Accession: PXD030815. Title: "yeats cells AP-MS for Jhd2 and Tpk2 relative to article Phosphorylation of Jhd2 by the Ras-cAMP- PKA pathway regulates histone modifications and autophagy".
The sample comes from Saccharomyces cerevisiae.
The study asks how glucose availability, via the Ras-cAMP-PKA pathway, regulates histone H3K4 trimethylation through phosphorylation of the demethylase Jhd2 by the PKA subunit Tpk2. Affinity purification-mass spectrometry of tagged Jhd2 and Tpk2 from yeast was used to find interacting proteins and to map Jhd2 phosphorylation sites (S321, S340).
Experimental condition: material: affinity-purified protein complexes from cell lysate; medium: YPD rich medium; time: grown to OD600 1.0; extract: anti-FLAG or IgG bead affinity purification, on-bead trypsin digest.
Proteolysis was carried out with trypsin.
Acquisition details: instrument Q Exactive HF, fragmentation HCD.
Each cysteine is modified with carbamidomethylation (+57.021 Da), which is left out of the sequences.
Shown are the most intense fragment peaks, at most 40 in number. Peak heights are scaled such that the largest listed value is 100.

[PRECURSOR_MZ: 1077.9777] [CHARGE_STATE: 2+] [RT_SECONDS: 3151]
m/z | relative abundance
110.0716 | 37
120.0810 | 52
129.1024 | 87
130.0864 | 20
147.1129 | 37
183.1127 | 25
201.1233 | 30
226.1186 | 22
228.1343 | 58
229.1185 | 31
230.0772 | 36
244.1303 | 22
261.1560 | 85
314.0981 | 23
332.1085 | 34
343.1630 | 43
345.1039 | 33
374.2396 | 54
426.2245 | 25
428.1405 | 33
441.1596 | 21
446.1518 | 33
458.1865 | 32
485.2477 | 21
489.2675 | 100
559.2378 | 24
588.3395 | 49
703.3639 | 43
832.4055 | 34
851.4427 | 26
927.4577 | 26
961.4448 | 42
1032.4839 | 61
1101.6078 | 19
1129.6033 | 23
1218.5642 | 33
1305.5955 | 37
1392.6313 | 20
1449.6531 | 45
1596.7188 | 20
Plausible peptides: {"LNDDTFGSSWAEEDVDLNK": "99%"}
Modifications: none
Molecular formula: C92H135N23O37
Mass error: +0.9 ppm
Matched intensity: 83%
Bond coverage: 17 of 18
Protein: Eukaryotic translation initiation factor 4B (TIF3, P34167)
Specificity: one end was not made by the enzyme
Order not fixed by the main ion series: L1-N2
Explained peaks: immonium F 120.0810; y_1-H2O 129.1024; y_1-NH3 130.0864; y_1 147.1129; internal-DL-CO 201.1233; b_2 228.1343; internal-DL 229.1185; internal-ND 230.0772; y_2-NH3 244.1303; y_2 261.1560; internal-DDT-H2O 314.0981; internal-DDT 332.1085; b_3 343.1630; internal-NDD 345.1039; y_3 374.2396; b_4-NH3 441.1596; internal-NDDT 446.1518; b_4 458.1865; y_4 489.2675; b_5 559.2378; y_5 588.3395; y_6 703.3639; y_7 832.4055; y_8 961.4448; y_9 1032.4839; y_10 1218.5642; y_11 1305.5955; y_12 1392.6313; y_13 1449.6531; y_14 1596.7188